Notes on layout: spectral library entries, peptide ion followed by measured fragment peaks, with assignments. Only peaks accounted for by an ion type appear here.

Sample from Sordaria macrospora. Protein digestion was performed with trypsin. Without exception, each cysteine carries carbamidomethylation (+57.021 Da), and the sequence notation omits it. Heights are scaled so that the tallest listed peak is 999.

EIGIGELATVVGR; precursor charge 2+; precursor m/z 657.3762
  1071.614  380 [y11]
  1014.585  63 [y10]
  901.509  999 [y9]
  844.489  123 [y8]
  715.447  231 [y7]
  602.361  245 [y6]
  581.290  32 [b6-H2O]
  531.325  116 [y5]
  452.250  44 [b5-H2O]
  430.274  52 [y4]
  395.229  54 [b4-H2O]
  385.244  49 [internal-LATV]
  357.179  36 [internal-GIGE]
  341.217  29 [internal-IGIG]
  331.207  51 [y3]
  300.155  175 [b3]
  282.145  87 [b3-H2O]
  243.134  64 [b2]
  232.140  46 [y2]
  225.123  116 [b2-H2O]
  215.139  263 [a2]
  187.071  35 [internal-GE]
  185.129  35 [internal-LA]
  175.119  35 [y1]
  157.133  30 [internal-LA-CO]
Certainty: confident, 99%

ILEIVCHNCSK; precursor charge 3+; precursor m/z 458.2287
  1259.584  351 [y10]
  1146.501  368 [y9]
  1128.492  640 [y9-H2O]
  1017.464  223 [y8]
  904.376  811 [y7]
  805.307  959 [y6]
  645.277  447 [y5]
  628.246  36 [y5-NH3]
  627.262  35 [y5-H2O]
  511.208  34 [internal-VCHN]
  509.234  293 [y8^2]
  508.219  328 [y4]
  452.691  318 [y7^2]
  412.136  36 [internal-CHN]
  403.158  246 [y6^2]
  394.642  38 [y6-NH3^2]
  394.174  67 [y3]
  373.188  27 [internal-IVC]
  356.217  182 [b3]
  323.141  26 [y5^2]
  298.096  58 [internal-CH]
  260.105  24 [internal-VC]
  243.134  752 [internal-LE]
  234.144  82 [y2]
  227.175  301 [b2]
  225.123  59 [internal-LE-H2O]
  215.139  865 [internal-LE-CO]
  213.160  32 [internal-IV]
  199.180  999 [a2]
  185.164  180 [internal-IV-CO]
  147.113  113 [y1]
  133.043  81 [immonium C(cam)]
  130.086  89 [y1-NH3]
  129.102  211 [y1-H2O]
  110.071  81 [immonium H]
  102.055  55 [immonium E]
Certainty: confident, 99%

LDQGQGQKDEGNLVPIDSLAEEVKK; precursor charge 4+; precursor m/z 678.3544
  1383.642  58 [b13]
  1366.617  15 [b13-NH3]
  1327.738  33 [y12]
  1270.560  147 [b12]
  1253.545  67 [b12-NH3]
  1242.572  24 [a12]
  1228.677  999 [y11]
  1210.652  33 [y11-H2O]
  1131.624  48 [y10]
  1018.535  240 [y9]
  970.451  12 [b9]
  903.511  89 [y8]
  816.474  31 [y7]
  703.396  114 [y6]
  632.353  25 [y5]
  626.786  10 [b12-H2O^2]
  569.756  10 [b11-H2O^2]
  503.315  27 [y4]
  413.201  55 [internal-PIDS]
  374.276  12 [y3]
  357.175  13 [b3]
  326.170  97 [internal-PID]
  301.112  13 [internal-DQG]
  285.155  23 [internal-GNL]
  275.207  15 [y2]
  244.092  29 [internal-DQ]
  229.117  54 [b2]
  211.143  29 [internal-PI]
  201.123  53 [a2]
Certainty: confident, 99%

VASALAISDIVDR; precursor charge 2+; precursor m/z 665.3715
  1159.631  255 [y11]
  1072.600  94 [y10]
  1001.567  464 [y9]
  888.479  999 [y8]
  817.442  666 [y7]
  704.356  628 [y6]
  617.324  141 [y5]
  513.303  58 [b6]
  502.298  199 [y4]
  495.292  93 [b6-H2O]
  442.267  91 [b5]
  424.257  75 [b5-H2O]
  389.214  55 [y3]
  343.197  221 [internal-ASAL]
  329.182  99 [b4]
  311.171  175 [b4-H2O]
  272.160  98 [internal-SAL]
  258.144  104 [b3]
  254.150  38 [internal-SAL-H2O]
  240.134  122 [b3-H2O]
  201.123  70 [internal-IS]
  185.128  85 [internal-AL]
  175.119  301 [y1]
  173.129  35 [internal-IS-CO]
  171.113  247 [b2]
  159.076  58 [internal-AS]
  157.133  50 [internal-AL-CO]
  143.118  143 [a2]
Certainty: confident, 99%

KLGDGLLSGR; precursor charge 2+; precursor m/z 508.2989
  887.492  504 [y9]
  774.410  999 [y8]
  717.390  86 [y7]
  602.362  376 [y6]
  584.342  15 [b6]
  545.343  18 [y5]
  499.786  61 [prec-NH3^2]
  499.288  19 [prec-H2O^2]
  432.255  82 [y4]
  414.233  69 [b4]
  397.207  23 [b4-NH3]
  343.161  14 [internal-LGDG]
  319.172  64 [y3]
  302.147  23 [y3-NH3]
  242.186  83 [b2]
  232.141  15 [y2]
  225.159  42 [b2-NH3]
  224.175  61 [b2-H2O]
  215.114  10 [y2-NH3]
  214.191  30 [a2]
  175.118  46 [y1]
  158.093  14 [y1-NH3]
  101.107  105 [a1]
  86.097  82 [immonium L/I]
  84.081  796 [immonium K-NH3]
Certainty: confident, 99%

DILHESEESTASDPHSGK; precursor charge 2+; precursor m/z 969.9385
  1460.604  176 [y14]
  1414.585  602 [b13]
  1396.562  68 [b13-H2O]
  1331.552  296 [y13]
  1115.502  72 [y11]
  960.918  66 [prec-H2O^2]
  953.409  100 [b8]
  899.426  49 [y9]
  824.366  43 [b7]
  799.344  69 [y15^2]
  608.305  223 [b5]
  525.278  999 [y5]
  507.265  179 [y5-H2O]
  479.261  129 [b4]
  451.264  55 [a4]
  428.227  44 [y4]
  291.166  124 [y3]
  267.108  64 [internal-HE]
  235.119  106 [internal-PH]
  229.119  77 [b2]
  201.123  30 [a2]
Certainty: confident, 99%